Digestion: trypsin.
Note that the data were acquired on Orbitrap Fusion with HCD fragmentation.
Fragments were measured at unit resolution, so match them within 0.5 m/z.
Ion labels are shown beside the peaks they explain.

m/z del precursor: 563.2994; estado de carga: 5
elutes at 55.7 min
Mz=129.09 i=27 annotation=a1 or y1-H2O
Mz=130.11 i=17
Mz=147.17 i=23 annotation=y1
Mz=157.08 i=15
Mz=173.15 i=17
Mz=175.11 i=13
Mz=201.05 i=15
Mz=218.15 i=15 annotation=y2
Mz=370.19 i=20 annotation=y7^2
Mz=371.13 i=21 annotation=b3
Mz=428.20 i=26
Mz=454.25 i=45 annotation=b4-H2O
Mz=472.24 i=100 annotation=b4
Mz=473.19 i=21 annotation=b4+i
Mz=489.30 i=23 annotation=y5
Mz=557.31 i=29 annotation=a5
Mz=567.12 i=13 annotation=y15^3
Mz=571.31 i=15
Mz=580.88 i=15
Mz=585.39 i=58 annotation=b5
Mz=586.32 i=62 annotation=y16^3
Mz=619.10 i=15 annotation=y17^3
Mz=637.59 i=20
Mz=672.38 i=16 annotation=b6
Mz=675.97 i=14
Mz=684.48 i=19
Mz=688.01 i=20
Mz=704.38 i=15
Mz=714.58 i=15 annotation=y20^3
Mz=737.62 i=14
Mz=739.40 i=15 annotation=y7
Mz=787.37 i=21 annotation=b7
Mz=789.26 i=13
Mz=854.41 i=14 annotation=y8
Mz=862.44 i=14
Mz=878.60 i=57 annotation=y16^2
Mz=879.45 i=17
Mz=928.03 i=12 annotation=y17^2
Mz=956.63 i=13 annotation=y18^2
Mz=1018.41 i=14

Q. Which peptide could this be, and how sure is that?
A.
- RTLTISDNGVGMTRDEVIDHLGTIAK	0.99

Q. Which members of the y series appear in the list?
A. y1, y2, y5, y7, y8, y15, y16, y17, y18 and y20.

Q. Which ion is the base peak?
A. The m/z 472.24 peak is b4, meaning the first 4 residues (RTLT), charge 1+.

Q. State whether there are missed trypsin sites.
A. Count: 2. Location: after R1 and R14.